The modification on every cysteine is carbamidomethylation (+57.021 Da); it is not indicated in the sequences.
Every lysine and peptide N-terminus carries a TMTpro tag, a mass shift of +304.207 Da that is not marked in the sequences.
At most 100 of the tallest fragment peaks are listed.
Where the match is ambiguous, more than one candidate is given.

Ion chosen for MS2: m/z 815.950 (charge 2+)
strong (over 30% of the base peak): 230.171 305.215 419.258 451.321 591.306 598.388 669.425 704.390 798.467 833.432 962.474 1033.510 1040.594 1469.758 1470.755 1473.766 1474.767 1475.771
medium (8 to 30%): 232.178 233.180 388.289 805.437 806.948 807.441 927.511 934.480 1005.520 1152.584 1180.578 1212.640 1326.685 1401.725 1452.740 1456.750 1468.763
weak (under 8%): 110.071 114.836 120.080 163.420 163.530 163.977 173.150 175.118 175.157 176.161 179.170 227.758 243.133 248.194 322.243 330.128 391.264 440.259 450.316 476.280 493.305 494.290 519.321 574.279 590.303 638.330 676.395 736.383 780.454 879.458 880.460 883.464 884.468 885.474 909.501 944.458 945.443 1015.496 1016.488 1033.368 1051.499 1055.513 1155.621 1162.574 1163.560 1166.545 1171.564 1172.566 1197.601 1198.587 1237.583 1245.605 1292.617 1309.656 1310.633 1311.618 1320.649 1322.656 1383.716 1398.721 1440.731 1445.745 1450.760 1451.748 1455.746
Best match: NGDLEEAFK (almost certain)
Mods: only the fixed ones
Chemical formula: C60[13C]14H117N13[15N]4O23
Theoretical neutral mass: 1629.8859 Da
Explained intensity: 59%
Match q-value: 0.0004
Taxon: Homo sapiens
Neutral mass: 1629.885 Da
Residues whose order the peaks leave open: none
Matched peaks:
591.306	b3
962.474	b6
1033.510	b7
451.321	y1
833.432	b5
598.388	y2
669.425	y3
798.467	y4
1040.594	y6
704.390	b4
419.258	b1
305.215	whole tag
1180.578	b8
927.511	y5
1212.640	y8
934.480	a6
807.441	precursor-NH3²⁺
805.437	a5
806.948	precursor-H2O²⁺
1152.584	a8
1005.520	a7
476.280	b2
676.395	a4
945.443	b6-NH3
120.080	imm F
1016.488	b7-NH3
780.454	y4-H2O
391.264	a1
1155.621	y7
1015.496	b7-H2O
1163.560	b8-NH3
909.501	y5-H2O
944.458	b6-H2O
574.279	b3-NH3
243.133	LE internal
1162.574	b8-H2O
330.128	EEA internal

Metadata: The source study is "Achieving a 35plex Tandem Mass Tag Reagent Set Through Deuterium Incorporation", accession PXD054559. The biological material was derived from Homo sapiens. Conditions of this sample: material: cells. Proteolysis was carried out with trypsin. Fragmentation was done with HCD.